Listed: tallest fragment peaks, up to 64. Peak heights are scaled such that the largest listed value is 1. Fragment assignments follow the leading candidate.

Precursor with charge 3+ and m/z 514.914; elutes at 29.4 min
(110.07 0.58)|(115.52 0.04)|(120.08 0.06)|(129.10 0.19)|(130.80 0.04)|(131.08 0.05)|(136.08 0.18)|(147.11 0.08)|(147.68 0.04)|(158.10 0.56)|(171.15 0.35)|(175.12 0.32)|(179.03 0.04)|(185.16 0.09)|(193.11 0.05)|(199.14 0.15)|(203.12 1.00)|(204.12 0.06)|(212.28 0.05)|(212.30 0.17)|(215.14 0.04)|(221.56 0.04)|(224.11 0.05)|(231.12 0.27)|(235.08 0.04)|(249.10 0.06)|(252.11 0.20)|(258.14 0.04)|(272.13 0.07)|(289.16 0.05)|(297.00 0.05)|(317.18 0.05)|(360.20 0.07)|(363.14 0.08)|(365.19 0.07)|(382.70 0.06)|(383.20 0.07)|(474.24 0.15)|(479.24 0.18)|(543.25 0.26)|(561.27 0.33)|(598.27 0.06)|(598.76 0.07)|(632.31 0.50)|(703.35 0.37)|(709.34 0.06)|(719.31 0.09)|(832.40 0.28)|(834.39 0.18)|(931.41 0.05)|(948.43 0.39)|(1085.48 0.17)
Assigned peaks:
175.12: y(1)
289.16: y(2)
360.20: y(3)
474.24: y(4)
561.27: y(5)
632.31: y(6)
703.35: y(7)
834.39: y(8)
948.43: y(9)
1085.48: y(10)
543.25: y(10)++
231.12: b(2)
709.34: b(6)
272.13: y(2)-NH3
931.41: y(9)-NH3
598.27: y(11)-H2O++
598.76: y(11)-NH3++
203.12: a(2)
171.15: int. VV-CO
199.14: int. VV
224.11: int. HN-CO
252.11: int. HN
365.19: int. VQH
479.24: int. VQHN
110.07: Imm-H
204.12: a(2) 13C
Likeliest peptide: MVVQHNMAASNANR
How sure: 0.99
Other contenders: n/a
Mods: none
Matched intensity: 70%
Residues the ladder does not order: M1-V2, V3-Q4

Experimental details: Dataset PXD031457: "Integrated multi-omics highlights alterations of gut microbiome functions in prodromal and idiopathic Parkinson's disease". Multi-omics study (metagenomics, metatranscriptomics, metabolomics and metaproteomics) of fecal microbiomes from people with Parkinson's disease, people with idiopathic REM sleep behaviour disorder (a prodrome of Parkinson's disease) and healthy controls. These runs are label-free metaproteomics of stool samples, aimed at functional differences of the gut microbiome between the groups. The sample: organism: human gut metagenome; material: feces. Cleavage enzyme: trypsin. Acquisition instrument: Q Exactive HF.